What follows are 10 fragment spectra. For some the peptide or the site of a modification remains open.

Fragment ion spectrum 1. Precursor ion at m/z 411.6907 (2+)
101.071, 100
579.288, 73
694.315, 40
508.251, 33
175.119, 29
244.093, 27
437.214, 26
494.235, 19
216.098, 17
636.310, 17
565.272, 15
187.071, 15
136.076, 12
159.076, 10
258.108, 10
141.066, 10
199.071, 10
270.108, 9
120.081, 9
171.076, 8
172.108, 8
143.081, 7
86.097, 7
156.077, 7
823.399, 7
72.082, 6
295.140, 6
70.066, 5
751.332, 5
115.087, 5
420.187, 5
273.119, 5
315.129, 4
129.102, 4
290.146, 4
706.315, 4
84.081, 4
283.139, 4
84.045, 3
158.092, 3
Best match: (cam)-ADAAFDR, probability 50%; or AD(cam)AAFDR, probability 25%
Annotated peaks (first sequence): {"101.071": "a1", "115.087": "int AA-CO", "120.081": "imm F", "143.081": "int AA", "158.092": "y1-NH3", "159.076": "int DA-CO", "175.119": "y1", "187.071": "int DA", "216.098": "a2", "244.093": "b2", "258.108": "int DAA", "273.119": "y2-NH3", "290.146": "y2", "315.129": "b3", "420.187": "y3-NH3", "437.214": "y3", "508.251": "y4", "579.288": "y5", "694.315": "y6"}

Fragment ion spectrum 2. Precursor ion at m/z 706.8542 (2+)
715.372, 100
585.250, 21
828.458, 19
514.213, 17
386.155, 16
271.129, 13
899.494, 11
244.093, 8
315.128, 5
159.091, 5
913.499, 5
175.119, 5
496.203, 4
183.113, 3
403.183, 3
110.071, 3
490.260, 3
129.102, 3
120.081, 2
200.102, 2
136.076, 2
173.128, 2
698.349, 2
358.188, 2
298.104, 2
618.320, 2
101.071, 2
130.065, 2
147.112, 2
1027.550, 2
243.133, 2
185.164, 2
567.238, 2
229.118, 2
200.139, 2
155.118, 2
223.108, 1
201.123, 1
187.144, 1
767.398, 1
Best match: (fo)-EIDQALPGASVER, probability 90%
Annotated peaks: {"101.071": "imm Q", "175.119": "y1", "200.102": "int QA", "201.123": "int ID-CO", "229.118": "int ID", "243.133": "a2", "244.093": "int DQ", "271.129": "b2", "315.128": "int DQA", "358.188": "y7++", "386.155": "b3", "490.260": "y4", "496.203": "b4-H2O", "514.213": "b4", "567.238": "b5-H2O", "585.250": "b5", "618.320": "y6", "715.372": "y7", "828.458": "y8", "899.494": "y9", "1027.550": "y10"}

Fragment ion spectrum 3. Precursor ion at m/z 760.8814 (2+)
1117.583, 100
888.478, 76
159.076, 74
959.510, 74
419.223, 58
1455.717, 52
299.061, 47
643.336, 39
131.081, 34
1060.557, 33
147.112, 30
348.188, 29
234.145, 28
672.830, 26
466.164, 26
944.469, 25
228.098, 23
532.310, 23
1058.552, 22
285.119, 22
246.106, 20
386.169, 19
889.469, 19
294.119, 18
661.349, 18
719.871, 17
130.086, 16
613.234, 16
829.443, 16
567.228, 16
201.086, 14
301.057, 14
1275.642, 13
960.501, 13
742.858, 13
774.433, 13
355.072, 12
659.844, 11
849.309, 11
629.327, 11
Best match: SASGTGTANLT(fo)IANSK, probability 90%
Annotated peaks: {"130.086": "y1-NH3", "131.081": "a2", "147.112": "y1", "159.076": "b2", "228.098": "b3-H2O", "234.145": "y2", "246.106": "b3", "285.119": "b4-H2O", "348.188": "y3", "386.169": "b5-H2O", "419.223": "y4", "532.310": "y5", "629.327": "y13-H2O++", "643.336": "y6-H2O", "661.349": "y6", "672.830": "y14-H2O++", "774.433": "y7", "888.478": "y8", "959.510": "y9", "1060.557": "y10", "1117.583": "y11", "1275.642": "y13"}

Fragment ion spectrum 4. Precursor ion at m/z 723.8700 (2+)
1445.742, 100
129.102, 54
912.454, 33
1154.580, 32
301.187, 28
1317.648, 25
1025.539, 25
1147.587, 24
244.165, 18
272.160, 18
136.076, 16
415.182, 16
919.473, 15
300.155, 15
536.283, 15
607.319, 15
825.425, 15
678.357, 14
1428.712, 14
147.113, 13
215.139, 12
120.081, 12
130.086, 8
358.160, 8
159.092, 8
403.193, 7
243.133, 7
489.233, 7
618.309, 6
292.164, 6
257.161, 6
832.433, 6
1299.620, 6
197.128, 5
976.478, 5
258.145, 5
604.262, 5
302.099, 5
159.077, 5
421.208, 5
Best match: KYELSFAAGGFQK at M+1, probability 90%
Annotated peaks: {"120.081": "imm F", "129.102": "y1-H2O", "130.086": "y1-NH3", "136.076": "imm Y", "147.113": "y1", "257.161": "y2-H2O", "258.145": "y2-NH3", "292.164": "b2", "403.193": "b3-H2O", "421.208": "b3", "536.283": "y5", "607.319": "y6", "678.357": "y7", "825.425": "y8", "912.454": "y9", "1025.539": "y10", "1154.580": "y11", "1299.620": "b12", "1317.648": "y12", "1445.742": "prec"}

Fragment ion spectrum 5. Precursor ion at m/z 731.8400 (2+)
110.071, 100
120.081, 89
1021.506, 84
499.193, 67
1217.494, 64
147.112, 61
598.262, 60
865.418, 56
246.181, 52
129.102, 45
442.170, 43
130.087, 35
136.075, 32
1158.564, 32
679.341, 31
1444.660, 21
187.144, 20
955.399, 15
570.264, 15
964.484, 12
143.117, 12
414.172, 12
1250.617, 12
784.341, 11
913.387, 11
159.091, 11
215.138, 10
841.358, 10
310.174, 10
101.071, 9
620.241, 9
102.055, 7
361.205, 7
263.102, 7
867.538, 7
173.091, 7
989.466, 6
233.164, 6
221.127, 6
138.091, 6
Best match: (fo)-EFHGVWGNFDVK, probability 85%
Annotated peaks: {"102.055": "imm E", "110.071": "imm H", "120.081": "imm F", "129.102": "y1-H2O", "130.087": "y1-NH3", "147.112": "y1", "159.091": "imm W", "246.181": "y2", "263.102": "int FD", "361.205": "y3", "414.172": "a3", "442.170": "b3", "499.193": "b4", "570.264": "a5", "598.262": "b5", "679.341": "y6", "784.341": "b6", "841.358": "b7", "865.418": "y7", "955.399": "b8", "964.484": "y8", "1021.506": "y9", "1158.564": "y10", "1217.494": "b10"}

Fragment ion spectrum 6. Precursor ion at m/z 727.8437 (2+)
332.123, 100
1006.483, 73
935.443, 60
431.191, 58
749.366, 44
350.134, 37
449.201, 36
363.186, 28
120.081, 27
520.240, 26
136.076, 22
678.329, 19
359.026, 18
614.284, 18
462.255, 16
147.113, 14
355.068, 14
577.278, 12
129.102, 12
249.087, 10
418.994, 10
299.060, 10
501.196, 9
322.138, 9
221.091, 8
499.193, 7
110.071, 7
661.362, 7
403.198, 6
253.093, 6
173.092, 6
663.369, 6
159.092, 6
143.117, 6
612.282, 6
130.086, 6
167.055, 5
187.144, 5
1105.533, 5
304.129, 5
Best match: (fo)-GYTVAWATDVSEK, probability 85%
Annotated peaks: {"129.102": "y1-H2O", "130.086": "y1-NH3", "136.076": "imm Y", "147.113": "y1", "159.092": "imm W", "173.092": "int AT", "221.091": "a2", "249.087": "b2", "322.138": "a3", "332.123": "b3-H2O", "350.134": "b3", "363.186": "y3", "431.191": "b4-H2O", "449.201": "b4", "462.255": "y4", "520.240": "b5", "577.278": "y5", "678.329": "y6", "749.366": "y7", "935.443": "y8", "1006.483": "y9"}

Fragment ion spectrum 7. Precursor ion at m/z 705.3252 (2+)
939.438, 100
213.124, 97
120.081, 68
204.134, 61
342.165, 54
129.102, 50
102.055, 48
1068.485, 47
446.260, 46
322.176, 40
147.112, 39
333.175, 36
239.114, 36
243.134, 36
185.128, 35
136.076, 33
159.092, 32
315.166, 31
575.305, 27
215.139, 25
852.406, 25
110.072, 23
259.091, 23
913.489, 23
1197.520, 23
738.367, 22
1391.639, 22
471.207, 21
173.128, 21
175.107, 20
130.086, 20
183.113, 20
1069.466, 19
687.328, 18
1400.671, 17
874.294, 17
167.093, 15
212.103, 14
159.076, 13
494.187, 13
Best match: (fo)-ALEESNYELEGK, probability 90%
Annotated peaks: {"102.055": "imm E", "129.102": "y1-H2O", "130.086": "y1-NH3", "136.076": "imm Y", "147.112": "y1", "185.128": "a2", "204.134": "y2", "213.124": "b2", "215.139": "int LE-CO", "243.134": "int LE", "259.091": "int EE", "315.166": "y3-H2O", "333.175": "y3", "342.165": "b3", "446.260": "y4", "471.207": "b4", "494.187": "int ESNY", "575.305": "y5", "738.367": "y6", "852.406": "y7", "939.438": "y8", "1068.485": "y9", "1197.520": "y10"}

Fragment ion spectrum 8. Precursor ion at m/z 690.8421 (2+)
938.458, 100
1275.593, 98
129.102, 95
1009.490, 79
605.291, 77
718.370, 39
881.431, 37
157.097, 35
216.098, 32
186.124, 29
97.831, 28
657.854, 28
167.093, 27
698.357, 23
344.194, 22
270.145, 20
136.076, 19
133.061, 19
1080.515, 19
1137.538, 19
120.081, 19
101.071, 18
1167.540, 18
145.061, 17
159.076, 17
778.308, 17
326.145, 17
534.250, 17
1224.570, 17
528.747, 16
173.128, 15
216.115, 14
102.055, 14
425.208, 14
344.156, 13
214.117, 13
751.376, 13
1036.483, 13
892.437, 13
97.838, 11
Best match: GVSGAAGYIAD(cam)NTK, probability 75%
Annotated peaks: {"129.102": "a2", "136.076": "imm Y", "145.061": "int SG", "157.097": "b2", "216.098": "int NT", "344.194": "y3-H2O", "425.208": "b6-H2O", "534.250": "y4", "605.291": "y5", "718.370": "y6", "881.431": "y7", "938.458": "y8", "1009.490": "y9", "1080.515": "y10", "1137.538": "y11", "1224.570": "y12"}

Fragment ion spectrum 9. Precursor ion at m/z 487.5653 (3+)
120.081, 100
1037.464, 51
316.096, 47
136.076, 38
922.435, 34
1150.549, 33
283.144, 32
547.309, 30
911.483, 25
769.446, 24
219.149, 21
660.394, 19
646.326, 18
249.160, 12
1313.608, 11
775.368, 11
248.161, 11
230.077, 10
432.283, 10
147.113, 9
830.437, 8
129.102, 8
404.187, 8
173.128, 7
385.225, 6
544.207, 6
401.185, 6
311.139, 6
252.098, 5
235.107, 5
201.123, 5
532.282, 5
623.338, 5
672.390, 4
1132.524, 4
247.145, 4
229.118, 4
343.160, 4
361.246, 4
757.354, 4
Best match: FYIDFENKD(cam)GR, probability 70%
Annotated peaks: {"120.081": "imm F", "136.076": "imm Y", "201.123": "int ID-CO", "229.118": "int ID", "230.077": "int D(cam)G", "283.144": "a2", "311.139": "b2", "404.187": "y3", "532.282": "y4", "646.326": "y5", "757.354": "y6-H2O", "775.368": "y6", "922.435": "y7", "1037.464": "y8", "1150.549": "y9", "1313.608": "y10"}

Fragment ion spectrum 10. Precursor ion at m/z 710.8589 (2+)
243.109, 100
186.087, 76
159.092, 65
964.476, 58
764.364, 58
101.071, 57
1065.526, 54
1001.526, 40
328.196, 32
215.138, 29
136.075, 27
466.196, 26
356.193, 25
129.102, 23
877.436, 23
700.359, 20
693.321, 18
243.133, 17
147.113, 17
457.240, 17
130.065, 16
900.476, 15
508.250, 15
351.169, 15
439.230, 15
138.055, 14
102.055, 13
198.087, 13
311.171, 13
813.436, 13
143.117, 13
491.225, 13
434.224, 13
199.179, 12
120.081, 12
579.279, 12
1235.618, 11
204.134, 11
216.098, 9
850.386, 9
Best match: (cam)-AGGLTSIANLDGM(ox)K, probability 70%
Annotated peaks: {"101.071": "a1", "129.102": "y1-H2O", "147.113": "y1", "186.087": "b2", "215.138": "int LT", "243.109": "b3", "328.196": "a4", "351.169": "y3", "356.193": "b4", "439.230": "y8++", "457.240": "b5", "466.196": "y4", "579.279": "y5", "693.321": "y6", "700.359": "y7-CH4SO", "764.364": "y7", "877.436": "y8", "900.476": "y9-CH4SO", "964.476": "y9", "1001.526": "y10-CH4SO", "1065.526": "y10", "1235.618": "y12"}

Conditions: The sample was taken from Flavobacterium johnsoniae. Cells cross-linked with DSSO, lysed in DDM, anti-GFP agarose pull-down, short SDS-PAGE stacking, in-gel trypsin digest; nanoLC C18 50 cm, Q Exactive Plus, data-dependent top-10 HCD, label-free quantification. Digestion was done with trypsin. MS/MS acquired on Q Exactive Plus. Fragment peaks have been charge-reduced to 1+ wherever their charge could be determined.